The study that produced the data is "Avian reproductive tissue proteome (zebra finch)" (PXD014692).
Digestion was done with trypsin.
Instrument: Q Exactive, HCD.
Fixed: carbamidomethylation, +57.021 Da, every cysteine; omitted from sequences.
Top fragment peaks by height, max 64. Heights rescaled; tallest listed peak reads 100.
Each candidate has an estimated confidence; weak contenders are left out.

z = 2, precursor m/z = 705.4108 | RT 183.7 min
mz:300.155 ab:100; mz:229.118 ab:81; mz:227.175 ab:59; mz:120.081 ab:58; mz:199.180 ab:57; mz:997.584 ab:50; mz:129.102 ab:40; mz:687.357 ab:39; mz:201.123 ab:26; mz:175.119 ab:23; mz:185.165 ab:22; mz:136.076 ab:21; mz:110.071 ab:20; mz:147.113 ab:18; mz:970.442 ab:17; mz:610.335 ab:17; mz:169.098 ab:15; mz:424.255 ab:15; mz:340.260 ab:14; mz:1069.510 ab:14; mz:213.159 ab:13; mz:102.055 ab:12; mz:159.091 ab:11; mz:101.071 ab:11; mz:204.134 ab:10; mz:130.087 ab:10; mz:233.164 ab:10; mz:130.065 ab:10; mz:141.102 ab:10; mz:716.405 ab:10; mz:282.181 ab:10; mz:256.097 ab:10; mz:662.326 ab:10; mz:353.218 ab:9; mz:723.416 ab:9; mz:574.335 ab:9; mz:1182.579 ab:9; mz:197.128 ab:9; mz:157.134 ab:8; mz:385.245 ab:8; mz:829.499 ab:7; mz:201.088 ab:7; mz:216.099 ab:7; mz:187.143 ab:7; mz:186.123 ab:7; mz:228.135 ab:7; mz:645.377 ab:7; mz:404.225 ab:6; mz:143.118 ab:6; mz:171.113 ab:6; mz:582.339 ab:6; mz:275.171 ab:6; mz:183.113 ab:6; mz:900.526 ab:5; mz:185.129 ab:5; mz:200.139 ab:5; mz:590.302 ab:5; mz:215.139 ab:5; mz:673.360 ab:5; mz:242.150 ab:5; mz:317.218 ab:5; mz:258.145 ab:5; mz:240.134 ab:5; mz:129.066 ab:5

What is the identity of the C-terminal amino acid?
K, that is, lysine.

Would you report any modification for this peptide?
Yes: deamidation on Q2.

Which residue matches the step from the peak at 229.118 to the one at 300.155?
Difference 71.037, in line with alanine (A) (residue mass 71.037).

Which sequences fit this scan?
VQ[Deamidated]ALPAIAAWIQK - 0.99

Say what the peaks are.
b3 300.155, b2 229.118, y9 997.584, y1-18 129.102, a2 201.123, y1 147.113, int. PAIAAW 610.335, int. PAIAA 424.255, imm W 159.091, imm Q 101.071, y1-17 130.087, y6 716.405, int. ALP 282.181, int. ALPA 353.218, y4 574.335, y7 829.499, y5 645.377, y2 275.171, y8 900.526, y2-17 258.145

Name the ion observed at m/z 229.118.
At m/z 229.118: b2, corresponding to the first 2 residues (VQ), charge 1+.

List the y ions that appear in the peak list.
y1, y2, y4, y5, y6, y7, y8 and y9.

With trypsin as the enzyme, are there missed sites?
There are none.

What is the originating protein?
Hematopoietic prostaglandin D synthase (HPGDS, H0YY59), residues 226 to 238.